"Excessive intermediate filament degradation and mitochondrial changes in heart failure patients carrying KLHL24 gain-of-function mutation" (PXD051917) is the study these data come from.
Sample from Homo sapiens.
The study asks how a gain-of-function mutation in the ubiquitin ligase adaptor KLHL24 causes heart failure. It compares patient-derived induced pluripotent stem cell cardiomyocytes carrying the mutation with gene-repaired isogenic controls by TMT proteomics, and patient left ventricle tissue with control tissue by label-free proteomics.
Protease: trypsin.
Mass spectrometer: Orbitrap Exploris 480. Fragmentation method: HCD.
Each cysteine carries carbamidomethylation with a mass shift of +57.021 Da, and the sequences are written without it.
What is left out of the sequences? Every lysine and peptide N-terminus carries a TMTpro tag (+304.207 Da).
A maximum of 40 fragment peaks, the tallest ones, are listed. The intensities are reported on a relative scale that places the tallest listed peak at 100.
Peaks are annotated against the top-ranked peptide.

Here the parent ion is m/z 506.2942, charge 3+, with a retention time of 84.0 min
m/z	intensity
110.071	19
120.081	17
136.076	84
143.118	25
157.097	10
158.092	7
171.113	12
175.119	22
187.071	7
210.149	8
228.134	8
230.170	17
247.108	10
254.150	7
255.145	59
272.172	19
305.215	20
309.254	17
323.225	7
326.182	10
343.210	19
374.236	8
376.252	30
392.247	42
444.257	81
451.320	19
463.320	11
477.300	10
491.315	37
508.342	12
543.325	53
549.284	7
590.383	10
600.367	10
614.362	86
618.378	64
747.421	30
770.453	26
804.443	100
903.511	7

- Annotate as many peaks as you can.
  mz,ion
175.119,y1 +R
272.172,y2 +P
343.210,y3 +A
444.257,y4 +T
543.325,y5 +V
614.362,y6 +A
770.453,y8 +GV
376.252,b1 +A
618.378,b3 +EL
747.421,b4 +E
804.443,b5 +G
903.511,b6 +V
158.092,y1-17
255.145,y2-17
326.182,y3-17
600.367,b3-18
477.300,a2
590.383,a3
143.118,internal-VA-28
157.097,internal-GV
171.113,internal-VA
187.071,internal-EG
228.134,internal-GVA
305.215,tag ion

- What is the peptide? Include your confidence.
  AELEGVAVTAPR
Confidence: secure

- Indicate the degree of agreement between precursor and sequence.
  With a calculated m/z of 506.2933, the error comes to +1.7 ppm.

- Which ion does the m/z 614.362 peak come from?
  The ion observed at m/z 614.362 is y6. It represents the last 6 residues (AVTAPR), charge 1+.

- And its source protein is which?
  Coiled-coil domain-containing protein 9 (CCDC9, Q9Y3X0), residues 45 to 56.